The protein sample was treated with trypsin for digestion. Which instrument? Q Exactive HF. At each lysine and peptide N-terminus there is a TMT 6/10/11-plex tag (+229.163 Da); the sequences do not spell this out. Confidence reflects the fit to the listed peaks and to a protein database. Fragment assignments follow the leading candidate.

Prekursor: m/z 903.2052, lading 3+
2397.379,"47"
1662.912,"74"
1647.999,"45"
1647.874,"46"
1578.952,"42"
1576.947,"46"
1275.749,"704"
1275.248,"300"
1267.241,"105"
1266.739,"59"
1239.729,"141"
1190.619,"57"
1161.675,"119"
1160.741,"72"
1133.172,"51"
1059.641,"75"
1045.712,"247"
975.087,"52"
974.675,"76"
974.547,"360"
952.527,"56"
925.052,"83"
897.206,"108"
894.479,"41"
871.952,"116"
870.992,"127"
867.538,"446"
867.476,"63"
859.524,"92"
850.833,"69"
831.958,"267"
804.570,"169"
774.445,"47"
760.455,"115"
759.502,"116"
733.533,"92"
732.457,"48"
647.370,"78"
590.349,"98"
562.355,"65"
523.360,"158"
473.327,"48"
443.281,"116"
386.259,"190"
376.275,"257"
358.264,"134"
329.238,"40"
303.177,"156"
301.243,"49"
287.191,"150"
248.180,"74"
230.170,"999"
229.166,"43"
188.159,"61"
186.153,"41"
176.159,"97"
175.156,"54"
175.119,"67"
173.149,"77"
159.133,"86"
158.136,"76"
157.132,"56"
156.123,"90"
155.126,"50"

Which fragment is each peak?
376.275: y1, 733.533: y2, 804.570: y3, 974.675: y5, 1045.712: y6, 523.360: y6++, 1160.741: y7, 759.502: y8++, 867.538: y10++, 925.052: y11++, 1059.641: y14++, 1133.172: y15++, 1161.675: y16++, 287.191: b1, 386.259: b2, 443.281: b3, 590.349: b4, 647.370: b5, 760.455: b6, 859.524: b7, 974.547: b8, 1190.619: b10, 774.445: b11++, 1662.912: b12, 831.958: b12++, 867.476: b13++, 952.527: b15++, 894.479: b14-NH3++, 358.264: a2, 562.355: a4, 732.457: a6, 897.206: p-H2O+++, 230.170: cleaved tag

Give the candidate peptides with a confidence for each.
- GVGFGLVDSEKDAAVAKK | 99%

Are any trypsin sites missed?
2 found, after K11 and K17.